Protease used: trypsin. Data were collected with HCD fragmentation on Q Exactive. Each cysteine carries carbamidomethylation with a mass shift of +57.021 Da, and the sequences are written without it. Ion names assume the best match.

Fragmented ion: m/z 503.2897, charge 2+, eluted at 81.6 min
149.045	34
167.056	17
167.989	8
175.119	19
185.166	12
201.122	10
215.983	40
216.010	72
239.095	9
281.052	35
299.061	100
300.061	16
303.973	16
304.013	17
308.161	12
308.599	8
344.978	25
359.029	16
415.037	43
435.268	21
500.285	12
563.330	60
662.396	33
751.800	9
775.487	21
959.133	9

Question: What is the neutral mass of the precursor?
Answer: Subtract 1.00728 from the m/z and multiply the result by 2: 1004.565 Da.

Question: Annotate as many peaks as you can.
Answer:
| m/z | ion |
|---|---|
| 175.119 | y1 +R |
| 435.268 | y3 +FL |
| 563.330 | y4 +Q |
| 662.396 | y5 +V |
| 775.487 | y6 +L |

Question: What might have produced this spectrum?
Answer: ETLVQFLR
Match probability: 99%
Alternative assignments: -

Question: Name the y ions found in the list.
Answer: y1, y3, y4, y5 and y6.